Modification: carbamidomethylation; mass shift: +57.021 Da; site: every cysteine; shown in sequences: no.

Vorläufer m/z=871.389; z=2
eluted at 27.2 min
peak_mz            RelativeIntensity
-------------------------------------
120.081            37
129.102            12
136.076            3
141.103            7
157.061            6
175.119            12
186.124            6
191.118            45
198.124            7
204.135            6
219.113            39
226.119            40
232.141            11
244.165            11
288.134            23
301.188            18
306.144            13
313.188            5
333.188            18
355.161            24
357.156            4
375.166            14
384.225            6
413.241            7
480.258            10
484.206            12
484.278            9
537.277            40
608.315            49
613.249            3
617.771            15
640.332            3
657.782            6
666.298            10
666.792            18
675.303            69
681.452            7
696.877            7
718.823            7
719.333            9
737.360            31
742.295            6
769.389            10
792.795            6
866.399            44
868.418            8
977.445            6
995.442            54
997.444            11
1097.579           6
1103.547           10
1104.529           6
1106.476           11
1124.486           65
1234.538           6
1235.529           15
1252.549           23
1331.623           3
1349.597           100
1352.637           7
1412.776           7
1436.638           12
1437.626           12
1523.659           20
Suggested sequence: AFSSPQEEEEAGFTGR (99%)
Modified residues: none
Matched intensity: 80%
Bond coverage: 14 of 15
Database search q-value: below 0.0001
Taxon: Homo sapiens
Annotation:
120.08 → Imm-F
175.12 → y1
191.12 → a2
198.12 → internal-PQ-CO
219.11 → b2
226.12 → internal-PQ
232.14 → y2
288.13 → b3-H2O
306.14 → b3
333.19 → y3
355.16 → internal-PQE
375.17 → b4-H2O
480.26 → y4
484.21 → internal-PQEE
537.28 → y5
608.32 → y6
613.25 → internal-PQEEE
617.77 → y11-H2O++
666.30 → y12-H2O++
666.79 → y12-NH3++
675.30 → y12++
718.82 → y13++
737.36 → y7
866.40 → y8
995.44 → y9
1106.48 → y10-H2O
1124.49 → y10
1234.54 → y11-H2O
1235.53 → y11-NH3
1252.55 → y11
1349.60 → y12
1436.64 → y13
1523.66 → y14

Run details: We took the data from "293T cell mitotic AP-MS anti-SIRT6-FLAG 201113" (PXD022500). The biological material was derived from Homo sapiens. The sample: strain: HEK293T; material: cells; treatment: paclitaxel (mitotic arrest); time: mitosis; medium: DMEM with 10% fetal bovine serum; extract: anti-FLAG immunoprecipitation, in-gel digest. The proteins had been digested by trypsin. Which instrument and fragmentation? Q Exactive HF and HCD.